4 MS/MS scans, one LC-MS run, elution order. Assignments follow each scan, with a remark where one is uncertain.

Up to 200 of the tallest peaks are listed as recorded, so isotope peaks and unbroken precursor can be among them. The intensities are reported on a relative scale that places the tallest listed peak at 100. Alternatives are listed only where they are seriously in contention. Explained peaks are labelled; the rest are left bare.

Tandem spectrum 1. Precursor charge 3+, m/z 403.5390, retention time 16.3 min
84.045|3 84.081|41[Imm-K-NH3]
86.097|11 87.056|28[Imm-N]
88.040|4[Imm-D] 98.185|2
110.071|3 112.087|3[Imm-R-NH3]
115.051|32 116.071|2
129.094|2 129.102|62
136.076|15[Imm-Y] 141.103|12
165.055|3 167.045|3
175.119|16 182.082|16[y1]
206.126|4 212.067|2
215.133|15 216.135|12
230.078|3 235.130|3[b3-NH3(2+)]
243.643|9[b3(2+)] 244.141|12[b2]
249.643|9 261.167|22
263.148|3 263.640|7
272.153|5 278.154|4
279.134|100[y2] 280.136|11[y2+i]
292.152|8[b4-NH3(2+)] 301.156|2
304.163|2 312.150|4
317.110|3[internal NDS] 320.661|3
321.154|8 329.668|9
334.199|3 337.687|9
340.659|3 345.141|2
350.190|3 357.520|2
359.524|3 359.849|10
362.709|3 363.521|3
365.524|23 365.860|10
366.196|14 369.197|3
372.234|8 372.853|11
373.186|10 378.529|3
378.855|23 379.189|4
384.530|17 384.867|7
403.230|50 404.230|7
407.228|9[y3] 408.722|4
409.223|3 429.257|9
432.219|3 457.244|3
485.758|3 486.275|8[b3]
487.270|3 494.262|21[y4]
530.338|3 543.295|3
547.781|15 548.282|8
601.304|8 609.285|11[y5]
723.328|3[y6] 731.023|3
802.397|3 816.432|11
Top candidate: RSK[+114.0429]NDSKPY, medium / RSKNDSK[+114.0429]PY, very low
The peaks do not settle the modification site.
Precursor neutral mass: 1207.595 Da

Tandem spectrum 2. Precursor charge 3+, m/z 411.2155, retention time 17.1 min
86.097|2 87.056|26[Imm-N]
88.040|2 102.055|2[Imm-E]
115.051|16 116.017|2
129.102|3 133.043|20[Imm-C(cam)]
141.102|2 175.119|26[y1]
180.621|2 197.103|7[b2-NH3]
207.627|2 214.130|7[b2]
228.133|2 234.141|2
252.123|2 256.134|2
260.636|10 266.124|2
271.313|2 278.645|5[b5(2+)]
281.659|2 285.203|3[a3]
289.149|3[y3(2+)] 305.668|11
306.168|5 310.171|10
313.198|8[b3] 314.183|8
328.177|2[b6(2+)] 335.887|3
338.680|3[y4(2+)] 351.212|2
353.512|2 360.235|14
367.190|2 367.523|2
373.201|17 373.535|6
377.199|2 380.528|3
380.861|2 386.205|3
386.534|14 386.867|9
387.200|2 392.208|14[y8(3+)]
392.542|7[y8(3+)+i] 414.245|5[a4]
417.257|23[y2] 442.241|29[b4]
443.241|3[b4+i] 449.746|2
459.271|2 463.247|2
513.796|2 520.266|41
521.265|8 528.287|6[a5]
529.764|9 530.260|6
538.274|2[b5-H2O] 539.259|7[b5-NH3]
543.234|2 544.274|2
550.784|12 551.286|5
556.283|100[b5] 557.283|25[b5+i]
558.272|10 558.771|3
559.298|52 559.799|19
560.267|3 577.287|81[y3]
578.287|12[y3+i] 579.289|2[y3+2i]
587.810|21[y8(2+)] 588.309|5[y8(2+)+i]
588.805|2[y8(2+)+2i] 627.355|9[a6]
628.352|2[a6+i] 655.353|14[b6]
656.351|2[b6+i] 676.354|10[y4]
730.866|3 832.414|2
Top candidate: GRVENVC[+57.0215]K[+114.0429]R, high
Elemental formula: C48H86N20O16S; Mass error: -0.4 ppm; Backbone bonds with an ion: 8 of 8; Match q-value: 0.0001; Precursor neutral mass: 1230.625 Da

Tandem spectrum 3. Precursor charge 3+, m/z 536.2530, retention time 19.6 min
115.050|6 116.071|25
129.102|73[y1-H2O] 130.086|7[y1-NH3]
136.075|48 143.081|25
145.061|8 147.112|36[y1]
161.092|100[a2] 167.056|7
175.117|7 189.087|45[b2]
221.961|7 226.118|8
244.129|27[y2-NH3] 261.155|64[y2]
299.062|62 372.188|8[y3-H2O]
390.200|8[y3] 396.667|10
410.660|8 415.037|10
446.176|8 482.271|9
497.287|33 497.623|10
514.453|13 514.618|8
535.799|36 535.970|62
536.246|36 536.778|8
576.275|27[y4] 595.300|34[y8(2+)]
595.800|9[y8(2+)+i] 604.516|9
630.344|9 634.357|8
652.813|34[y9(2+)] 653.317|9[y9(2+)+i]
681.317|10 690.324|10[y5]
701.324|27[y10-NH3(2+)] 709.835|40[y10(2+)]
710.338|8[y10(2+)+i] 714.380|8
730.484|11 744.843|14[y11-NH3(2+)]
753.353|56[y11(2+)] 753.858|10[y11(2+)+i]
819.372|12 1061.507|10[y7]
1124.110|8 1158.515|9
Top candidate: TSNDKK[+114.0429]ENWENK, medium / TSNDK[+114.0429]KENWENK, very low
The peaks do not settle the modification site.
Precursor neutral mass: 1605.737 Da

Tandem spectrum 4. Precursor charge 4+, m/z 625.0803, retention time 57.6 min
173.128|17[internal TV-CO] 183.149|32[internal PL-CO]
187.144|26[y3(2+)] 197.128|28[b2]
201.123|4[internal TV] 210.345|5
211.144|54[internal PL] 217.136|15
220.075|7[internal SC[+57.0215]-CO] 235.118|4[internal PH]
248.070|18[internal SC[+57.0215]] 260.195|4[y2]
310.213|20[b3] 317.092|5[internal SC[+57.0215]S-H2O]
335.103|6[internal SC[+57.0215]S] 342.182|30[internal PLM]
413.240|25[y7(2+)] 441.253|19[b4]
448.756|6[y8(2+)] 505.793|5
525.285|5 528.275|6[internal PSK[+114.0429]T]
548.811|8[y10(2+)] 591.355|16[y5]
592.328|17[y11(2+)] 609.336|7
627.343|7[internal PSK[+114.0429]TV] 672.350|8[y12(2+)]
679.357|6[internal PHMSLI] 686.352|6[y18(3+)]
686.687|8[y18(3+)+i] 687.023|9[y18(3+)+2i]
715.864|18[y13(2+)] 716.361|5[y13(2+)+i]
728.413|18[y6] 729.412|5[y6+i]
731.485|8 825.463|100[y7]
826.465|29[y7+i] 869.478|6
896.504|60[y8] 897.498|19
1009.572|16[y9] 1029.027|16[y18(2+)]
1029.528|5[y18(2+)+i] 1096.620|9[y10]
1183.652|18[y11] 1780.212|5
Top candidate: VPLMPSK[+114.0429]TVSC[+57.0215]SSIAPHMSLIK, high
Elemental formula: C108H185N29O32S3; Mass error: +0.7 ppm; Backbone bonds with an ion: 14 of 21; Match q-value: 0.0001; Precursor neutral mass: 2496.292 Da

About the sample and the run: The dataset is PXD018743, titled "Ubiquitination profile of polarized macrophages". The sample is from Mus musculus. Sample details: material: macrophages; treatment: lipopolysaccharide; extract: K-ε-GG ubiquitin remnant peptide enrichment. Enzyme used for proteolysis: trypsin. Which instrument and fragmentation? Q Exactive and HCD.